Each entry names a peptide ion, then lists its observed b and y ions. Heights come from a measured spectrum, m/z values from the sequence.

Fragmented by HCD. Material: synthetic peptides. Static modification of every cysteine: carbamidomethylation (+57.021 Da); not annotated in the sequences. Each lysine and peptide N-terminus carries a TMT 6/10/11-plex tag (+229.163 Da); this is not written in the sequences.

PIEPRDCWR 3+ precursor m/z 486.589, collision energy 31
175.119(0.04) y1+ / 440.307(0.08) b2+ / 445.208(1.00) y6++ / 469.269(0.03) b6++ / 521.229(0.04) y3+ / 549.284(0.02) b7++ / 569.350(0.40) b3+ / 636.256(0.04) y4+ / 642.324(0.03) b8++

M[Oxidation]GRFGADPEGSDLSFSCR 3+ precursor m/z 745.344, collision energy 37
175.119(0.12) y1+ / 295.668(0.01) b3++ / 335.150(0.03) y2+ / 422.182(0.04) y3+ / 490.745(0.32) b7++ / 569.250(0.04) y4+ / 603.792(0.01) b9++ / 627.775(0.02) y11++ / 656.282(0.09) y5+ / 733.333(0.05) b12++ /
769.366(0.32) y6+ / 833.391(0.02) b14++ / 884.393(0.05) y7+ / 900.902(0.01) y16++ / 929.413(0.08) y17++ / 971.425(0.05) y8+ / 980.482(0.01) b7+ / 1028.447(0.21) y9+ / 1157.489(0.05) y10+ / 1254.542(1.00) y11+

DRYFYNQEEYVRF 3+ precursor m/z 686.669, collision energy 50
166.086(0.20) y1+ / 251.153(0.86) b2++ / 322.187(0.36) y2+ / 332.684(0.14) b3++ / 345.197(1.00) b1+ / 406.219(0.27) b4++ / 421.256(0.23) y3+ / 487.750(0.25) b5++ / 501.298(0.27) b2+ / 544.772(0.52) b6++ /
584.319(0.27) y4+ / 608.801(0.43) b7++ / 664.362(0.11) b3+ / 673.322(0.23) b8++ / 713.362(0.16) y5+ / 811.430(0.11) b4+ / 842.404(0.11) y6+ / 974.493(0.11) b5+ / 1088.536(0.14) b6+ / 1247.569(0.09) y9+

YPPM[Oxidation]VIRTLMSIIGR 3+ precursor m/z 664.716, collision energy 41
175.119(0.52) y1+ / 232.140(0.12) y2+ / 345.224(0.07) y3+ / 393.234(1.00) b1+ / 458.309(0.07) y4+ / 490.286(0.12) b2+ / 523.811(0.02) y9++ / 545.341(0.17) y5+ / 551.818(0.07) b7++ / 580.353(0.05) y10++ /
629.887(0.10) y11++ / 658.884(0.02) b9++ / 676.381(0.21) y6+ / 724.404(0.02) b10++ / 734.374(0.07) b4+ / 767.920(0.10) b11++ / 789.465(0.14) y7+ / 800.457(0.05) y14++ / 824.462(0.02) b12++ / 833.443(0.05) b5+ /
890.513(0.29) y8+

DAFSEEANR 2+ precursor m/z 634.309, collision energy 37
175.119(0.45) y1+ / 289.162(0.04) y2+ / 345.197(0.44) b1+ / 360.199(0.37) y3+ / 416.234(0.27) b2+ / 489.242(0.29) y4+ / 563.303(0.39) b3+ / 618.284(0.08) y5+ / 650.335(0.36) b4+ / 705.316(0.19) y6+ /
779.377(0.72) b5+ / 852.385(0.22) y7+ / 908.420(0.81) b6+ / 923.422(1.00) y8+ / 979.457(0.29) b7+ / 1093.500(0.28) b8+

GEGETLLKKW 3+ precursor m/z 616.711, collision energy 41
205.097(0.31) y1+ / 287.192(0.23) b1+ / 416.234(0.38) b2+ / 460.310(0.14) y3++ / 473.256(0.13) b3+ / 516.852(0.13) y4++ / 562.355(0.68) y2+ / 573.394(0.11) y5++ / 602.298(0.67) b4+ / 623.918(0.25) y6++ /
643.890(0.35) b8++ / 688.439(0.10) y7++ / 703.346(0.96) b5+ / 716.950(0.26) y8++ / 816.430(1.00) b6+ / 919.613(0.34) y3+ / 929.514(0.66) b7+ / 1032.697(0.20) y4+ / 1145.781(0.10) y5+

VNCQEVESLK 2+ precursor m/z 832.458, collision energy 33
329.239(0.84) b1+ / 376.276(1.00) y1+ / 443.282(0.41) b2+ / 489.360(0.29) y2+ / 576.392(0.81) y3+ / 603.312(0.24) b3+ / 705.434(0.60) y4+ / 731.371(0.28) b4+ / 804.503(0.44) y5+ / 860.413(0.65) b5+ /
933.545(0.25) y6+ / 959.482(0.34) b6+ / 1061.604(0.12) y7+ / 1088.524(0.35) b7+ / 1175.556(0.19) b8+ / 1221.635(0.13) y8+ / 1288.641(0.10) b9+ / 1335.678(0.29) y9+

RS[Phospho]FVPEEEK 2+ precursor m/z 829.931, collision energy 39
376.276(0.67) y1+ / 386.271(0.76) b1+ / 505.318(0.35) y2+ / 634.361(0.29) y3+ / 763.404(0.09) y4+ / 799.406(0.10) b4+ / 860.456(1.00) y5+ / 959.525(0.09) y6+ / 1106.593(0.12) y7+

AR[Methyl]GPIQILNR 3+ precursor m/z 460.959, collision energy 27
175.119(1.00) y1+ / 236.166(0.19) b2++ / 264.676(0.40) b3++ / 289.162(0.14) y2+ / 369.745(0.19) b5++ / 402.246(0.45) y3+ / 433.774(0.57) b6++ / 490.316(0.75) b7++ / 515.330(0.65) y4+ / 546.858(0.53) b8++ /
603.880(0.65) b9++ / 625.398(0.08) b4+ / 643.389(0.66) y5+ / 853.525(0.14) y7+